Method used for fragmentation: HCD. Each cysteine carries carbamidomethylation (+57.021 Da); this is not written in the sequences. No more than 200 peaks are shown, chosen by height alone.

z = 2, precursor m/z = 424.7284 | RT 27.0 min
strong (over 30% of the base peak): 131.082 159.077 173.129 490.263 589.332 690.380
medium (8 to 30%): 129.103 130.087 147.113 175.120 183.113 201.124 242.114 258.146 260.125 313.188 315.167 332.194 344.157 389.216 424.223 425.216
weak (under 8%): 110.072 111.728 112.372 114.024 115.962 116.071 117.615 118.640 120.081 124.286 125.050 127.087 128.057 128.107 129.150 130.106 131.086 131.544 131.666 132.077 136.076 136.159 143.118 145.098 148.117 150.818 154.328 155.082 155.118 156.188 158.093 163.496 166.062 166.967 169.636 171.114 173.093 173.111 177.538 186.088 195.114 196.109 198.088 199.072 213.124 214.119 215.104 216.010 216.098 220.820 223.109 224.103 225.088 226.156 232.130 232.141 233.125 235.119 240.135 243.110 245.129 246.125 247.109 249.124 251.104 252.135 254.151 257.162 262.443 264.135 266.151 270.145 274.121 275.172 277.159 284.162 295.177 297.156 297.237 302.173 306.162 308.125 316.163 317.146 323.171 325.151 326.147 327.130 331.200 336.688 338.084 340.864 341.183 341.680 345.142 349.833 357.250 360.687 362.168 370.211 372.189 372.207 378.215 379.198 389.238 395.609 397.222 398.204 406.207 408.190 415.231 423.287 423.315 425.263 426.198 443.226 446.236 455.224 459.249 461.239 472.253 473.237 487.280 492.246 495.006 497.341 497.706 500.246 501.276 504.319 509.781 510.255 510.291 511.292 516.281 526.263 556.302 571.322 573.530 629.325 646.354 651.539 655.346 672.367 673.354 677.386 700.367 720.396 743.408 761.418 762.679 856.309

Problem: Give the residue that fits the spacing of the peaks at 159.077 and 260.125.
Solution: Measured gap 101.048 versus residue mass 101.048: a match to threonine (T).

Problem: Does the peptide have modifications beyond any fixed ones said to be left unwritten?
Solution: The answer is no.

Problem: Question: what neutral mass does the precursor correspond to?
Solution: 847.442 Da. Working: subtract the proton mass 1.00728 from the m/z, then multiply by 2.

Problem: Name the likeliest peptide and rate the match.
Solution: SATVTGGQK (99%)

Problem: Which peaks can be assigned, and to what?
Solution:
- 490.263: y5
- 131.082: a2
- 690.380: y7
- 173.129: int TV-CO
- 159.077: b2
- 589.332: y6
- 389.216: y4
- 129.103: y1-H2O
- 242.114: b3-H2O
- 147.113: y1
- 260.125: b3
- 332.194: y3
- 201.124: int TV
- 183.113: int TV-H2O
- 344.157: int TGGQ
- 130.087: y1-NH3
- 315.167: y3-NH3
- 258.146: y2-NH3
- 336.688: y7-H2O(2+)
- 341.183: b4-H2O
- 473.237: y5-NH3
- 216.098: int TGG
- 257.162: y2-H2O
- 372.207: y8-H2O(2+)
- 672.367: y7-H2O
- 472.253: y5-H2O
- 275.172: y2
- 761.418: y8
- 243.110: int GGQ
- 743.408: y8-H2O
- 186.088: int GQ
- 173.093: int AT
- 571.322: y6-H2O
- 148.117: y1 isotope
- 372.189: y4-NH3
- 195.114: y4(2+)
- 284.162: int TVT-H2O
- 155.082: int AT-H2O
- 158.093: int GQ-CO
- 673.354: y7-NH3
- 302.173: int TVT
- 232.130: a3
- 145.098: int AT-CO
- 198.088: int TGG-H2O
- 130.106: y1-H2O isotope

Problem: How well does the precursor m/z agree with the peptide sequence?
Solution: Calculation gives m/z 424.7272, hence an error of +2.7 ppm.

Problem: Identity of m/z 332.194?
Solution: At m/z 332.194: y3, corresponding to the last 3 residues (GQK), charge 1+.

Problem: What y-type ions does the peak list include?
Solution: y1, y2, y3, y4, y5, y6, y7 and y8.

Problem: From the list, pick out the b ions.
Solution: b2 and b3.